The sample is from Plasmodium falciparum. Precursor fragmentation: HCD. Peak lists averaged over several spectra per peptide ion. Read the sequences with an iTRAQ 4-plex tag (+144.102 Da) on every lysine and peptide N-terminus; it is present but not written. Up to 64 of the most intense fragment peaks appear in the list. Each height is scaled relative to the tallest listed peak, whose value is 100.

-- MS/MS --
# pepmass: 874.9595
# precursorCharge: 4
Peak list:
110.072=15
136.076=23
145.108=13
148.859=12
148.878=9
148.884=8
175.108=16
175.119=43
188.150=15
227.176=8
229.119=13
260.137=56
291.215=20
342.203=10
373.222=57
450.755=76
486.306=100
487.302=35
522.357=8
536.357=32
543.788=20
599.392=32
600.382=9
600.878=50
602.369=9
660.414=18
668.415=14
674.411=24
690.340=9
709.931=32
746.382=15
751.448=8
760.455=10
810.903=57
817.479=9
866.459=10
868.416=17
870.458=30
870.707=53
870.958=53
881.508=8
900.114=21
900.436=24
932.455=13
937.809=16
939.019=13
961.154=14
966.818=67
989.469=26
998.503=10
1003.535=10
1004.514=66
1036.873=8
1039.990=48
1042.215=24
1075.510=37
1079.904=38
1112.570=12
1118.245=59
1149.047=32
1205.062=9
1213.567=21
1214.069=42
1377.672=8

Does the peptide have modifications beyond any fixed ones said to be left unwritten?
No, none to report.

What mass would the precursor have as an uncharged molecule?
That works out to 3495.809 Da: (m/z − 1.00728) × 4.

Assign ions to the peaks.
- 175.119: y1
- 487.302: y4
- 450.755: y7^2
- 543.788: y9^2
- 746.382: y12^2
- 810.903: y13^2
- 868.416: y14^2
- 932.455: y15^2
- 989.469: y16^2
- 1039.990: y17^2
- 1075.510: y18^2
- 1149.047: y19^2
- 1213.567: y20^2
- 900.114: y21^3
- 937.809: y22^3
- 966.818: y23^3
- 1004.514: y24^3
- 1042.215: y25^3
- 1079.904: y26^3
- 260.137: b1
- 373.222: b2
- 486.306: b3
- 599.392: b4
- 536.357: b7^2
- 600.878: b8^2
- 674.411: b9^2
- 709.931: b10^2
- 760.455: b11^2
- 817.479: b12^2
- 881.508: b13^2
- 939.019: b14^2
- 1003.535: b15^2
- 998.503: y8-17
- 1205.062: y20-17^2
- 668.415: b5-18
- 751.448: b11-18^2
- 870.458: p-18^4
- 870.707: p-17^4
- 227.176: int LL
- 602.369: int SLKE
- 136.076: imm Y
- 145.108: tag ion
- 870.958: p-17^4 isotope
- 900.436: y21^3 isotope
- 1214.069: y20^2 isotope

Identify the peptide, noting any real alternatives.
DLLISLKEFATNQDELYEADRQEALQR
Conf.: 99%

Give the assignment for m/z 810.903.
The peak at m/z 810.903 is assigned to y13^2, which represents the last 13 residues (ELYEADRQEALQR), charge 2+.

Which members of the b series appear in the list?
b1, b2, b3, b4, b7, b8, b9, b10, b11, b12, b13, b14 and b15.